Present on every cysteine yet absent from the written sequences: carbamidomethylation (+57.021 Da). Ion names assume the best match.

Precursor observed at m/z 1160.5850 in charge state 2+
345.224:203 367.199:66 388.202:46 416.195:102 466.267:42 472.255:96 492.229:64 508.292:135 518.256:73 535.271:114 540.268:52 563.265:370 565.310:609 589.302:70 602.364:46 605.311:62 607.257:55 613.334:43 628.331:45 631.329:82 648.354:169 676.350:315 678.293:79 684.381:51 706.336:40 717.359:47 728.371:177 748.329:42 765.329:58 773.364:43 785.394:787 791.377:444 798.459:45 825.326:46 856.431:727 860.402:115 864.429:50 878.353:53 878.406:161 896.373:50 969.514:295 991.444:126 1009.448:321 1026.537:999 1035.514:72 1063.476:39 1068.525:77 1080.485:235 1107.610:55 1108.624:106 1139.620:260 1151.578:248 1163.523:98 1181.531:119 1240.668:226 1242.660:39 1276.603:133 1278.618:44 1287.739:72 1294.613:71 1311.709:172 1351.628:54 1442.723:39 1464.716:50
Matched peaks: y3 +GLR = 345.224; y4 +Y = 508.292; y5 +G = 565.310; y6 +Y = 728.371; y7 +G = 785.394; y8 +A = 856.431; y9 +L = 969.514; y10 +G = 1026.537; y11 +L = 1139.620; y12 +T = 1240.668; y13 +A = 1311.709; y20²⁺ = 1068.525; b4 = 416.195; b5 +F = 563.265; b6 +L = 676.350; b7 +D = 791.377; b8 +S = 878.406; b9 +M = 1009.448; b10 +A = 1080.485; b11 +T = 1181.531; b12 +L = 1294.613; b13 +G = 1351.628; b14 +L = 1464.716; b7-H2O = 773.364; b8-H2O = 860.402; b9-H2O = 991.444; b11-H2O = 1163.523; b12-H2O = 1276.603; a4 = 388.202; a5 = 535.271; a6 = 648.354; precursor-H2O²⁺ = 1151.578; ACFL internal = 492.229
Top hit: LAACFLDSMATLGLAGYGYGLR
Probability: 50%
Could also be: LAACFLDSMATLGIAGYGYGLR (prob. 50%)

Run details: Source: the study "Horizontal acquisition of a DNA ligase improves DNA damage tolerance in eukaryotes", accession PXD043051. This sample is of Adineta vaga origin. Protease: trypsin. MS/MS acquired on timsTOF Pro.